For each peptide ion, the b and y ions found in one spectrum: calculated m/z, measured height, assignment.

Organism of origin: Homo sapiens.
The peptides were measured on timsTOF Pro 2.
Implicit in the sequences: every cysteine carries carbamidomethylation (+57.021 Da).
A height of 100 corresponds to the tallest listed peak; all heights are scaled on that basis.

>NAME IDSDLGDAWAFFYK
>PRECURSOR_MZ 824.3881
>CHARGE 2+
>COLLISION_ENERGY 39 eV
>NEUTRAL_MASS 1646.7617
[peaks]
(229.118,6.8) [b2];(310.176,33.3) [y2];(316.150,32.2) [b3];(431.177,100.0) [b4];(457.245,64.4) [y3];(544.261,46.9) [b5];
(601.283,29.4) [b6];(604.313,40.1) [y4];(675.350,57.6) [y5];(716.310,37.8) [b7];(787.347,6.2) [b8];(861.429,7.3) [y6];
(932.466,22.6) [y7];(973.426,5.6) [b9];(1044.463,18.1) [b10];(1047.493,5.6) [y8];(1104.515,44.6) [y9];(1217.599,6.2) [y10];
(1332.626,13.6) [y11];(1338.600,19.2) [b12];(1419.658,11.9) [y12]
END

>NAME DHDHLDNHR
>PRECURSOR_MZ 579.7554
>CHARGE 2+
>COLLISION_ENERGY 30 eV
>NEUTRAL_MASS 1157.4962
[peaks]
(253.093,53.9) [b2];(312.178,73.1) [y2];(368.120,100.0) [b3];(426.221,76.9) [y3];(541.248,42.3) [y4];(618.263,40.4) [b5];
(654.332,92.3) [y5];(733.290,67.3) [b6];(791.391,82.7) [y6];(906.418,21.2) [y7]
END

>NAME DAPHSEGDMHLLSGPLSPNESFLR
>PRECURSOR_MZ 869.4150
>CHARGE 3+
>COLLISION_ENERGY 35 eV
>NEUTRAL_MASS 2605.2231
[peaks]
(421.183,79.8) [b4];(539.206,81.0) [b10++];(580.309,56.0) [y10++];(595.748,52.4) [b11++];(608.820,52.4) [y11++];(637.258,59.5) [b6];
(652.290,100.0) [b12++];(695.806,58.3) [b13++];(708.878,41.7) [y13++];(724.317,61.9) [b14++];(765.389,61.9) [y6];(772.844,77.4) [b15++];
(809.306,33.3) [b8];(829.386,65.5) [b16++];(862.442,52.4) [y7];(872.902,13.1) [b17++];(899.469,33.3) [y16++];(921.428,11.9) [b18++];
(940.346,11.9) [b9];(949.474,23.8) [y8];(1077.405,46.4) [b10];(1093.531,52.4) [y20++];(1159.611,11.9) [y10];(1160.021,29.8) [b22++];
(1162.060,79.8) [y21++];(1216.632,26.2) [y11]
END

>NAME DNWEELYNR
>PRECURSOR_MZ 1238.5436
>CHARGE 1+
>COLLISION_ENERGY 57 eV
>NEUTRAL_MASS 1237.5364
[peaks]
(230.077,100.0) [b2];(289.162,71.7) [y2];(416.156,50.9) [b3];(452.225,88.7) [y3];(545.199,24.5) [b4];(565.309,41.5) [y4];
(674.242,77.3) [b5];(694.352,88.7) [y5];(787.326,43.4) [b6];(950.389,67.9) [b7];(1123.517,52.8) [y8]
END

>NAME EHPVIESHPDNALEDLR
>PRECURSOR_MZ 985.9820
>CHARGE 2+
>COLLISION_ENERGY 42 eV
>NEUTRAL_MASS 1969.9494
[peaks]
(267.109,98.3) [b2];(288.203,98.3) [y2];(463.230,39.6) [b4];(532.273,68.9) [y4];(576.314,34.5) [b5];(705.357,100.0) [b6];
(830.437,58.6) [y7];(929.448,17.2) [b8];(1042.516,43.1) [y9]
END

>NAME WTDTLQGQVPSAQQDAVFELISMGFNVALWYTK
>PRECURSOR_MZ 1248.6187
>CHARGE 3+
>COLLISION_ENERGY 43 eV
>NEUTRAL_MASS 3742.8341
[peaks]
(411.224,100.0) [y3];(597.303,61.9) [y4];(710.387,61.9) [y5];(745.352,52.4) [b6];(781.424,78.6) [y6];(802.373,61.9) [b7];
(994.536,80.9) [y8];(1029.500,57.1) [b9];(1198.625,92.8) [y10]
END

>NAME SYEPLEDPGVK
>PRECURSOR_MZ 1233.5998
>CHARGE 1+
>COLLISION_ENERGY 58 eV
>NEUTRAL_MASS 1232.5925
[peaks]
(246.181,10.7) [y2];(251.103,24.2) [b2];(303.203,12.3) [y3];(380.145,13.1) [b3];(400.255,100.0) [y4];(477.198,9.0) [b4];
(515.282,40.6) [y5];(590.282,21.3) [b5];(644.325,9.8) [y6];(719.325,9.4) [b6];(757.409,16.0) [y7];(834.352,16.0) [b7];
(854.462,31.6) [y8];(931.404,14.8) [b8];(983.504,9.8) [y9];(988.426,12.7) [b9];(1087.494,11.5) [b10]
END

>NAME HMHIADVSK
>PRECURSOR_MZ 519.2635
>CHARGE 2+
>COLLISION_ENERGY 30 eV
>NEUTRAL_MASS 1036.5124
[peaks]
(234.145,82.5) [y2];(269.107,60.3) [b2];(333.213,100.0) [y3];(406.166,47.6) [b3];(519.250,65.1) [b4];(519.277,15.9) [y5];
(590.287,88.9) [b5];(632.361,54.0) [y6];(705.314,77.8) [b6];(769.420,58.7) [y7];(804.382,15.9) [b7];(900.461,34.9) [y8]
END

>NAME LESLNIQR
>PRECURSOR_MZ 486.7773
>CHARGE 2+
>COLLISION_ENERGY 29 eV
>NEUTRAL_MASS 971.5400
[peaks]
(243.134,4.7) [b2];(303.178,4.2) [y2];(330.166,4.7) [b3];(416.262,9.0) [y3];(530.305,32.3) [y4];(557.293,2.0) [b5];
(643.389,18.5) [y5];(670.377,1.8) [b6];(730.421,100.0) [y6];(859.463,39.5) [y7]
END

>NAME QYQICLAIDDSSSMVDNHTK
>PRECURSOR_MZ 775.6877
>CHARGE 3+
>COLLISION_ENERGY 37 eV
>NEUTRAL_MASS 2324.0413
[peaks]
(292.129,49.0) [b2];(357.182,46.2) [y6++];(385.219,36.8) [y3];(420.188,66.0) [b3];(466.219,49.0) [y8++];(499.262,19.8) [y4];
(509.735,41.5) [y9++];(533.272,45.3) [b4];(553.251,100.0) [y10++];(610.764,34.9) [y11++];(614.289,59.4) [y5];(668.278,51.9) [y12++];
(693.302,26.4) [b5];(713.358,53.8) [y6];(724.820,41.5) [y13++];(760.338,60.4) [y14++];(806.387,44.3) [b6];(816.880,50.9) [y15++];
(844.398,40.6) [y7];(877.424,12.3) [b7];(896.896,61.3) [y16++];(931.430,21.7) [y8];(953.438,25.5) [y17++];(990.508,34.9) [b8];
(1017.467,21.7) [y18++];(1018.462,21.7) [y9];(1098.999,22.6) [y19++];(1105.494,24.5) [y10];(1105.535,24.5) [b9]
END

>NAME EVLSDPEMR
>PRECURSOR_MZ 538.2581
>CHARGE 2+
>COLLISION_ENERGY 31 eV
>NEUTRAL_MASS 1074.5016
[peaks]
(229.118,21.6) [b2];(306.159,23.4) [y2];(435.202,26.1) [y3];(532.255,100.0) [y4];(647.282,17.9) [y5];(734.314,46.3) [y6];
(847.398,33.0) [y7]
END